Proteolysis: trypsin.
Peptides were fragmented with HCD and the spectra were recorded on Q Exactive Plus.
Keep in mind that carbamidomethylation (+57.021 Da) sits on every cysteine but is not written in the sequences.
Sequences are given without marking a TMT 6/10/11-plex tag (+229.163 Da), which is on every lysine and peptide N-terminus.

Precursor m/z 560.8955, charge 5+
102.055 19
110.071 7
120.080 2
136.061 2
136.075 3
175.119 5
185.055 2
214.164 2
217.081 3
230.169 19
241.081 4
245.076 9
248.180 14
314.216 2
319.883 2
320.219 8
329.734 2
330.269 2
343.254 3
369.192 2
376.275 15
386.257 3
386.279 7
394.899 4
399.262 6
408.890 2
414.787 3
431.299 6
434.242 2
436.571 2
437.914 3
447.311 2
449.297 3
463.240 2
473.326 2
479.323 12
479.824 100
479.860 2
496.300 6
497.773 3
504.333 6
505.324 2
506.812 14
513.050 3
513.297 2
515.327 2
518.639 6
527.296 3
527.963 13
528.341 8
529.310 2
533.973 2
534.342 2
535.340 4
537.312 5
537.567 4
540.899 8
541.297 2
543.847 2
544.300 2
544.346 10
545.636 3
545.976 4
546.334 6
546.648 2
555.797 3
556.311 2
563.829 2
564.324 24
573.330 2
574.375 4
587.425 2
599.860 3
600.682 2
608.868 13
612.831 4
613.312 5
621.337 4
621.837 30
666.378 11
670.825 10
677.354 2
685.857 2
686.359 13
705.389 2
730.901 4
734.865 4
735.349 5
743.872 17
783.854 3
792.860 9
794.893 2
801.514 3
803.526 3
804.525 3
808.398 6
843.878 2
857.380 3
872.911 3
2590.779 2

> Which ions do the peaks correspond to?
E immonium (102.055), int. DE-CO (217.081), intact tag (230.169), int. DE (245.076), y4^3+ (320.219), b2^2+ (329.734), y1 (376.275), b3^2+ (386.279), b4^2+ (414.787), y3^2+ (431.299), b5-H3PO4^2+ (449.297), y4^2+ (479.824), y2 (504.333), b6-H3PO4^2+ (506.812), y5-H2O^2+ (535.340), precursor-H3PO4^5+ (541.297), y5^2+ (544.346), b6^2+ (555.797), b7-H3PO4^2+ (564.324), b1 (587.425), y6-H2O^2+ (599.860), y6^2+ (608.868), b7^2+ (613.312), b8-H3PO4^2+ (621.837), y7^2+ (666.378), b8^2+ (670.825), b9-H3PO4^2+ (686.359), y8^2+ (730.901), b9^2+ (735.349), b10-H3PO4^2+ (743.872), b10-H2O^2+ (783.854), b10^2+ (792.860), b11-H3PO4^2+ (808.398), b11^2+ (857.380), b12-H3PO4^2+ (872.911)

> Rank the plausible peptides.
KALGS(+79.97)DDDEDEEPKQK
Match confidence: near certain, 99%

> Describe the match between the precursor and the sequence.
Compared with the calculated m/z (560.8943), the error amounts to +2.2 ppm.

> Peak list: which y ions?
y1, y2, y3, y4, y5, y6, y7 and y8.